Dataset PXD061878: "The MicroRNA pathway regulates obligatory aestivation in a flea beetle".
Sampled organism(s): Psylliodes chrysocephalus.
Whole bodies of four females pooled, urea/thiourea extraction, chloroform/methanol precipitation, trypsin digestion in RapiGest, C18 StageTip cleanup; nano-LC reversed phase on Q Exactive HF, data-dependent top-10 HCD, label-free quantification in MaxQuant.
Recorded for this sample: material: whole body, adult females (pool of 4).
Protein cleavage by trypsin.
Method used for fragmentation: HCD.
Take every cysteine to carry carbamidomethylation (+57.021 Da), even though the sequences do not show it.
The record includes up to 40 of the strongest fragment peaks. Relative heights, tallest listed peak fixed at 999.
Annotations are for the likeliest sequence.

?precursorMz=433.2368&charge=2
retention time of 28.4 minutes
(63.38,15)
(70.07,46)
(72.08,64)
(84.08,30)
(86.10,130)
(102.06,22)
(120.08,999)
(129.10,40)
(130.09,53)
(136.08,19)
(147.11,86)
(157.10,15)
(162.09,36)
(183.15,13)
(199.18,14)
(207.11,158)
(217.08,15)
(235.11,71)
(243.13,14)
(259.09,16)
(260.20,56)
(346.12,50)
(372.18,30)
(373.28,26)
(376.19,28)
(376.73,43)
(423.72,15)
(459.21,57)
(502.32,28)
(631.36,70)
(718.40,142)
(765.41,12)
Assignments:
* 84.08 = imm(K-NH3)
* 86.10 = imm(L/I)
* 102.06 = imm(E)
* 120.08 = imm(F)
* 129.10 = y1-H2O
* 130.09 = y1-NH3
* 147.11 = y1
* 207.11 = a2
* 217.08 = int. SE
* 235.11 = b2
* 243.13 = int. EL
* 259.09 = int. EE
* 260.20 = y2
* 346.12 = int. SEE
* 372.18 = int. EEL
* 373.28 = y3
* 459.21 = int. SEEL
* 502.32 = y4
* 631.36 = y5
* 718.40 = y6
Likeliest peptide: FSEELIK (confidence 99%)
Modifications: none; Chemical formula: C40H64N8O13; Theoretical neutral mass: 864.4593 Da; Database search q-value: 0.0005; Protein: Amine oxidase domain-containing protein (PSYICH_LOCUS12504, A0A9P0D8A2)